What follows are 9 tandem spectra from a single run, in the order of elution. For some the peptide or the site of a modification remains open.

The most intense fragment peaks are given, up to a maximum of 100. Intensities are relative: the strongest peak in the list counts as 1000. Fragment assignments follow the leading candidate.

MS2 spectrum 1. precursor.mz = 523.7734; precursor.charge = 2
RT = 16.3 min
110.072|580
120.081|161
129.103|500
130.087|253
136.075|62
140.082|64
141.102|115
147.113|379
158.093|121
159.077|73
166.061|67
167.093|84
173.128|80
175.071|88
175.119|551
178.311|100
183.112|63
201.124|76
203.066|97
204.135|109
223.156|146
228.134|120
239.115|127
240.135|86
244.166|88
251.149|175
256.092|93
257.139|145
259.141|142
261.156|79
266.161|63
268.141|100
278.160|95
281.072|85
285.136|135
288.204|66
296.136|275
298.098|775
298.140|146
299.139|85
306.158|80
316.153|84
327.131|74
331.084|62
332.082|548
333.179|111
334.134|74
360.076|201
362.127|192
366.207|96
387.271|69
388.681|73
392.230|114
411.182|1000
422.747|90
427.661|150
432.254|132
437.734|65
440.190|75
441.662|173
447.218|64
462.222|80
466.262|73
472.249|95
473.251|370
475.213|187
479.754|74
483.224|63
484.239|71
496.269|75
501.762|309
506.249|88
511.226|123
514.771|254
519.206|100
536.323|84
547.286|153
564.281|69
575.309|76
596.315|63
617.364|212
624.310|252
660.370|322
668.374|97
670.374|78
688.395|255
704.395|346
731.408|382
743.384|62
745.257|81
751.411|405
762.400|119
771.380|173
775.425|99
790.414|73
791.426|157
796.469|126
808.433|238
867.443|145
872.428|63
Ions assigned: -
Candidate: none found

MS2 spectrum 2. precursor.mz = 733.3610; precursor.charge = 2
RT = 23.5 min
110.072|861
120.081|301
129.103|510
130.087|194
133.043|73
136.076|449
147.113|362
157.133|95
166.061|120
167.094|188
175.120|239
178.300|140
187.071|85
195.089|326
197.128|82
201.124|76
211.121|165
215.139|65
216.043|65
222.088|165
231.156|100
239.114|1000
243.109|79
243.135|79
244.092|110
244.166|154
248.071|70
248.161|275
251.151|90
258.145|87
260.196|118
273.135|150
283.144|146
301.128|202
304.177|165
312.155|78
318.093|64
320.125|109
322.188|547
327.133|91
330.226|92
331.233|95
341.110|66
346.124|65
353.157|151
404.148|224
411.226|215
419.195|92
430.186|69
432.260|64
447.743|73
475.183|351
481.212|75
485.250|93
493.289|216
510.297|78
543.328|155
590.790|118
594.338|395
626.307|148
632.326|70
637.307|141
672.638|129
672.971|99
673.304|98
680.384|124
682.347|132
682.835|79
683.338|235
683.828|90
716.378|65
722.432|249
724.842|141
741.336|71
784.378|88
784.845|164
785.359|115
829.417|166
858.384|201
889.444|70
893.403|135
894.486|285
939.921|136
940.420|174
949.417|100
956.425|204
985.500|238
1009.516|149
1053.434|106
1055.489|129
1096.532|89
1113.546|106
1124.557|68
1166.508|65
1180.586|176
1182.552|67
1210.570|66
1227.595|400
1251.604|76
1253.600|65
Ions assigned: y1 +K 147.113, y2 +T 248.161, y3 +Y 411.226, y4 +V 510.297, y5 +D(+57.02) 682.347, y6 +F 829.417, y8 +GV 985.500, y9 +Q 1113.546, y10 +N 1227.595, y11++ +H 682.835, b2 +TH 239.114, b3 +N 353.157, b4 +Q 481.212, b6 +GV 637.307, b7 +F 784.378, b8 +D(+57.02) 956.425, b9 +V 1055.489, y1-H2O 129.103, y1-NH3 130.087, y9-NH3 1096.532, y10-NH3 1210.570, a2 211.121, precursor-NH3++ 724.842, VFD(+57.02) internal 419.195, H immonium 110.072, F immonium 120.081, Y immonium 136.076
Candidate: THNQGVFD(+57.02)VYTK - strong
Formula: C65H96N18O21
Precursor error: +5.3 ppm

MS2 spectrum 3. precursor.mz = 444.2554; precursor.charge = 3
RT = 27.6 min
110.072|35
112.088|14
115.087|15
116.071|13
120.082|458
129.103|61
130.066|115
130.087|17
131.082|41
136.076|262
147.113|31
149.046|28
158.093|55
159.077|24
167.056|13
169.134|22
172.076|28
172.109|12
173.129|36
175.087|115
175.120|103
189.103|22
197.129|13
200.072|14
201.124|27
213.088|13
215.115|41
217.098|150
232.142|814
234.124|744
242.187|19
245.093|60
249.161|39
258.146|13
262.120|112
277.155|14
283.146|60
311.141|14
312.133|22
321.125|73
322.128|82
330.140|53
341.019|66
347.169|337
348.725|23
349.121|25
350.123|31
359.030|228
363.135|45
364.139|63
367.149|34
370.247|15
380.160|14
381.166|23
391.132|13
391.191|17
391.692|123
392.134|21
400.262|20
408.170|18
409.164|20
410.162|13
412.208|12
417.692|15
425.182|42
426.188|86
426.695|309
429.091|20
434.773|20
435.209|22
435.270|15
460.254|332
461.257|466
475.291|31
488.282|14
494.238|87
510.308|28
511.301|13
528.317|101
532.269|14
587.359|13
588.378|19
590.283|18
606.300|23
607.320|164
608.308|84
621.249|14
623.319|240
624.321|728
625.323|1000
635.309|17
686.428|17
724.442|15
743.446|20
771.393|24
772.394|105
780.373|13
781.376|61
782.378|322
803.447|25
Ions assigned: y1 +R 175.120, y2 +G 232.142, y3 +D 347.169, y4 +F 494.238, y5 +I 607.320, y7 +PV 803.447, b3 +GSL 258.146, b4 +K(+14.02) 400.262, b5 +Q 528.317, b7 +PV 724.442, y1-NH3 158.093, y2-NH3 215.115, y3-NH3 330.140, b5-H2O 510.308, R-NH3 immonium 112.088, F immonium 120.082
Candidate: GSLK(+14.02)QPVIFDGR - strong
Formula: C60H99N17O17
Precursor error: +2.9 ppm

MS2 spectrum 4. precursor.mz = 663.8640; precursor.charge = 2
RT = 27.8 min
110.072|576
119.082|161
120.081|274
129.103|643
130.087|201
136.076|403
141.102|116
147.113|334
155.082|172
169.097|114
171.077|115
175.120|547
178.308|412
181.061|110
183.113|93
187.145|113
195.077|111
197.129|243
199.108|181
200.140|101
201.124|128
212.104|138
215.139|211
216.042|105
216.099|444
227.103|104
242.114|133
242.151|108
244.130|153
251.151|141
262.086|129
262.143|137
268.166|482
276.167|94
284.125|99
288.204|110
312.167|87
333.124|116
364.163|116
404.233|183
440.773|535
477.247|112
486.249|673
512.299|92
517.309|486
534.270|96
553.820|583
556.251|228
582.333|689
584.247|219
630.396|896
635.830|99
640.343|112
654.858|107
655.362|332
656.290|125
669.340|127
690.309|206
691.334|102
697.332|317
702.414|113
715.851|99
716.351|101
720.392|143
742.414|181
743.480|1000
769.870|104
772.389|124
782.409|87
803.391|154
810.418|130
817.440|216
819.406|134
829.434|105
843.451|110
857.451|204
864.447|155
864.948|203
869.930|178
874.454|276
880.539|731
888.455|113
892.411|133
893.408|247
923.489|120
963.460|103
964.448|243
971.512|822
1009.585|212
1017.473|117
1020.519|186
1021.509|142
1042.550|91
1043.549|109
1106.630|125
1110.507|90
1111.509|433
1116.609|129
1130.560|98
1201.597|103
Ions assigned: y1 +R 175.120, y2 +T 276.167, y4 +IQ 517.309, y5 +I 630.396, y6 +L 743.480, y7 +H 880.539, y7++ 440.773, y8 +E 1009.585, y9 +P 1106.630, y9++ 553.820, y10++ +G 582.333, b5 584.247, b6 +L 697.332, b7 +I 810.418, a5 556.251, a6 669.340, precursor-H2O++ 654.858, GPE internal 284.125, PEH internal 364.163, PEHL internal 477.247, H immonium 110.072, Y immonium 136.076
Candidate: YGPEHLIIQTR - very strong
Formula: C60H95N17O17
Precursor error: +3.2 ppm
Peptide ends: one end was not made by the enzyme

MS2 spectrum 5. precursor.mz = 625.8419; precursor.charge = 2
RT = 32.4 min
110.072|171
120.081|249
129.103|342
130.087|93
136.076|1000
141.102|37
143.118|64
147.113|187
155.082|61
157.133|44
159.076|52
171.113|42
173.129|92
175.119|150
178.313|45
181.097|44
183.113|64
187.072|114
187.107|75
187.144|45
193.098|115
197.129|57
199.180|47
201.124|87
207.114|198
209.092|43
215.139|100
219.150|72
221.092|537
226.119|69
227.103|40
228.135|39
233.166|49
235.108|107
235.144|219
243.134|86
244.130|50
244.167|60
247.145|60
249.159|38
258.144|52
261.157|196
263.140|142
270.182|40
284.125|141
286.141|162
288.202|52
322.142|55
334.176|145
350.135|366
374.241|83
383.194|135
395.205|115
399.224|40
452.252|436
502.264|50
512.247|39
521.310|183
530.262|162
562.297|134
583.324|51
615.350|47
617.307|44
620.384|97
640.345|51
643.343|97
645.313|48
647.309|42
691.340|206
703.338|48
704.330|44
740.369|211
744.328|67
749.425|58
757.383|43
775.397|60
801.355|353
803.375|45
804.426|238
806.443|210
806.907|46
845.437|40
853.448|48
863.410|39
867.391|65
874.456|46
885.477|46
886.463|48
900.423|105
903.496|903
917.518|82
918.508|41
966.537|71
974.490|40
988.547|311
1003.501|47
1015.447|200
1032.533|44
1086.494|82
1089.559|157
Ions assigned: y1 +R 175.119, y5 562.297, y6 +Q(+0.98) 691.340, y7 +L 804.426, y9 +AL 988.547, b2 +YV 263.140, b3 +A 334.176, a2 235.144, Y immonium 136.076
Candidate: YVALLQ(+0.98)GTQTR - strong
Formula: C55H91N15O18
Precursor error: +2.1 ppm

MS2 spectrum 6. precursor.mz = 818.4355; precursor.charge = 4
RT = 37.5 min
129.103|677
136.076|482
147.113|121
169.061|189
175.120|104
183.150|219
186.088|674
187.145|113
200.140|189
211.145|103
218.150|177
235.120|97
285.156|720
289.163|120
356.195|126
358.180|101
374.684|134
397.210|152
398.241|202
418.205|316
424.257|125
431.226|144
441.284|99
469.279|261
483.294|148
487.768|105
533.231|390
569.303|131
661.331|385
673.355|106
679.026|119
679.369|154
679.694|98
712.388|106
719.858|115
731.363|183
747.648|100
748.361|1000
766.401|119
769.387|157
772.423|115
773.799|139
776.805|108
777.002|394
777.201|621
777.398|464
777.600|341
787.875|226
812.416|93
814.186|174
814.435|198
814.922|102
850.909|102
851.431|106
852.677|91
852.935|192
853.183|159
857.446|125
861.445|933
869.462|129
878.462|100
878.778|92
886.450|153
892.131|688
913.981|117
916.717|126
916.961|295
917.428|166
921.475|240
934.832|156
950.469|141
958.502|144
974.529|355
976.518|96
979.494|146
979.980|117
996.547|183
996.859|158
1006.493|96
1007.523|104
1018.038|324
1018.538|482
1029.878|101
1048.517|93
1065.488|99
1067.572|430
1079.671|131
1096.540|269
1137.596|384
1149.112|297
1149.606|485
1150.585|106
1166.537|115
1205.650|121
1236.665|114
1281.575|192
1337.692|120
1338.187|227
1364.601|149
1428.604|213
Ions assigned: -
Candidate: none found

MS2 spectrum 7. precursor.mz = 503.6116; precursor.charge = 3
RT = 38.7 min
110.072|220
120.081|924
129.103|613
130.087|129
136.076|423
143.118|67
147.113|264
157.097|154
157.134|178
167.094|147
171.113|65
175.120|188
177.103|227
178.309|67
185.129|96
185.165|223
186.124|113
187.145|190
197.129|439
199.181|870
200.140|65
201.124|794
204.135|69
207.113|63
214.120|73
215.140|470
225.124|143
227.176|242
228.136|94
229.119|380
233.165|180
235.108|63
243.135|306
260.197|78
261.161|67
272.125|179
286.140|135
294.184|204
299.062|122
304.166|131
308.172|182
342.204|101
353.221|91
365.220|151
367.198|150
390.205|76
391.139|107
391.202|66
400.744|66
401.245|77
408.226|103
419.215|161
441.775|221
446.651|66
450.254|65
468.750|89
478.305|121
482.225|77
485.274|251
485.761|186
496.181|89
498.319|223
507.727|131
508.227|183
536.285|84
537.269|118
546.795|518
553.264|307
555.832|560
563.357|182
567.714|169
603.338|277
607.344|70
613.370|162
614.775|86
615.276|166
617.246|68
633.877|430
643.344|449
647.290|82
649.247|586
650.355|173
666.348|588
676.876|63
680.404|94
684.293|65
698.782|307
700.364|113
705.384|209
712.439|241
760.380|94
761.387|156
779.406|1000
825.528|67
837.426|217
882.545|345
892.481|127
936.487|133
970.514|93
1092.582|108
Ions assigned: y1 +R 175.120, y5 643.344, y6 +H(+57.02) 837.426, y6++ 419.215, y7 +V 936.487, y7++ 468.750, y11++ 676.876, y12++ +G 705.384, b2 +VG 157.097, b3 +F 304.166, b10 1092.582, b10++ 546.795, b11++ +L 603.338, a2 129.103, H immonium 110.072, F immonium 120.081
Candidate: VGFIGVVH(+57.02)PELER - weak or VGFIGVVHPELE(+57.02)R - very weak
The peaks do not settle the modification site.

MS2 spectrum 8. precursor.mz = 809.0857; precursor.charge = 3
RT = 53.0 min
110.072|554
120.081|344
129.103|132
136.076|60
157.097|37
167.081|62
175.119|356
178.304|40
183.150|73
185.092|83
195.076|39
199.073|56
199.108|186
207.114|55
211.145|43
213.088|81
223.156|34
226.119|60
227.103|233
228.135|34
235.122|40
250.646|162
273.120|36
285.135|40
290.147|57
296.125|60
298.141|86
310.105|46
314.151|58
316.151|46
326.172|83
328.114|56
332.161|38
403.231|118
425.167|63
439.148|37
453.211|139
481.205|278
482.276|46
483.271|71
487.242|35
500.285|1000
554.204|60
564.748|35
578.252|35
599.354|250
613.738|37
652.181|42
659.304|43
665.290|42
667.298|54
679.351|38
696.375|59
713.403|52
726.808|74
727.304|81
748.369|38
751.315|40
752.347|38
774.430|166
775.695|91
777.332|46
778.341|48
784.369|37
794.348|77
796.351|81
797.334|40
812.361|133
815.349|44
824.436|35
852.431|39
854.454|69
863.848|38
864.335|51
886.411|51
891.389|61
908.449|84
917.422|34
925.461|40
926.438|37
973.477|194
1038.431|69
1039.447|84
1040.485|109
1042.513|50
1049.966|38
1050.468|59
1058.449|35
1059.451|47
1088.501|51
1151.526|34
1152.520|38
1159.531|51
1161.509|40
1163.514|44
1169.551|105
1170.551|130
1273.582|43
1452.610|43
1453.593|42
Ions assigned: y1 +R 175.119, y6 748.369, y8 +PQ 973.477, y8++ 487.242, y9 +D 1088.501, y10 +A 1159.531, y11 +N 1273.582, b8 854.454, F immonium 120.081
Candidate: GRNEGVLQLALNADPQFEEAPR with an M+1 precursor - weak

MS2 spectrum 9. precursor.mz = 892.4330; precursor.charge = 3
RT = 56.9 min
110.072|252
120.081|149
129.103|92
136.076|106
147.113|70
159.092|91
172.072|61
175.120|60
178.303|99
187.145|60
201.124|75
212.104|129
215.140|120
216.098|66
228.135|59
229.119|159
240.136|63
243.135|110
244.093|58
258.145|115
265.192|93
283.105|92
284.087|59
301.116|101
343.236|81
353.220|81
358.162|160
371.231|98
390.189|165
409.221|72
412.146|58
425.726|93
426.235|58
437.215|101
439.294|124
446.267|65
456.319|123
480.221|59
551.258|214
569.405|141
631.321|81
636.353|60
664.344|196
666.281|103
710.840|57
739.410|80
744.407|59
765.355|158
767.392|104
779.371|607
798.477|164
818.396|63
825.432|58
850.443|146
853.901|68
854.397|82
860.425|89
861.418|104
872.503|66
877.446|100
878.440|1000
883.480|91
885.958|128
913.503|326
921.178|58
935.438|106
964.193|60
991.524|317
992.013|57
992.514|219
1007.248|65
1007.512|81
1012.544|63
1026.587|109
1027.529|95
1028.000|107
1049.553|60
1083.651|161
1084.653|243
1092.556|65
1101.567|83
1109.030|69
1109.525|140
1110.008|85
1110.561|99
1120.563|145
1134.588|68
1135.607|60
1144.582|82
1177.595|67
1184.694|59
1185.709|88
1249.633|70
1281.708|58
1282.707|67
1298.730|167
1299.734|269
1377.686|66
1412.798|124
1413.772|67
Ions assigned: y1 +R 175.120, y6 631.321, y7 +L 744.407, y8 +K 872.503, y10 +FD 1134.588, y11 +D 1249.633, y13 +GA 1377.686, y15++ +EE 818.396, y16++ +A 853.901, y17++ +Y 935.438, y20++ +YAL 1109.030, b2 +LD 229.119, b3 +E 358.162, a2 201.124, F immonium 120.081, Y immonium 136.076, y16++ isotope 854.397, y20++ isotope 1109.525
Candidate: LDEVYALYAEEGADFDKLAAEQGR with an M+2 precursor - strong
Formula: C118H177N29O42

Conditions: For digestion, trypsin was used. The measurements used Orbitrap Fusion Lumos as the mass spectrometer and HCD for fragmentation.